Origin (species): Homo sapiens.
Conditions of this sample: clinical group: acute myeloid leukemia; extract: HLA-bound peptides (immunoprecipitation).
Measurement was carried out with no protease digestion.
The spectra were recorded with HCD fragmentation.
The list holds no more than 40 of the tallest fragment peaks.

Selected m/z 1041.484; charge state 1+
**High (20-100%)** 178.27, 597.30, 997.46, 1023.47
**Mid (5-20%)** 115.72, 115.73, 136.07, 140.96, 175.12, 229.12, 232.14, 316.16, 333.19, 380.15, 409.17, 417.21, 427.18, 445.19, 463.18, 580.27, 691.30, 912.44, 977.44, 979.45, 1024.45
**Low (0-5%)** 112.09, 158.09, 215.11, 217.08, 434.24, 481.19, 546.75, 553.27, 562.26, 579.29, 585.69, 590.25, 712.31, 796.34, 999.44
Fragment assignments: 175.12 (y1 +R), 232.14 (y2 +G), 333.19 (y3 +T), 434.24 (y4 +T), 597.30 (y5 +Y), 912.44 (y8 +VTD), 229.12 (b2 +EV), 445.19 (b4 +TD), 417.21 (y4-NH3), 579.29 (y5-H2O), 580.27 (y5-NH3), 796.34 (y7-NH3), 427.18 (b4-H2O), 590.25 (b5-H2O), 691.30 (b6-H2O), 1023.47 (parent-H2O), 1024.45 (parent-NH3), 217.08 (int TD), 380.15 (int TDY), 481.19 (int TDYT), 112.09 (imm(R-NH3)), 136.07 (imm(Y))
Proposed peptides:
1. EVTDYTTGR [0.99]
Theoretical neutral mass: 1040.4775 Da | Share of listed intensity explained: 68% | Taxon: Homo sapiens | Residues whose order the peaks leave open: T3-D4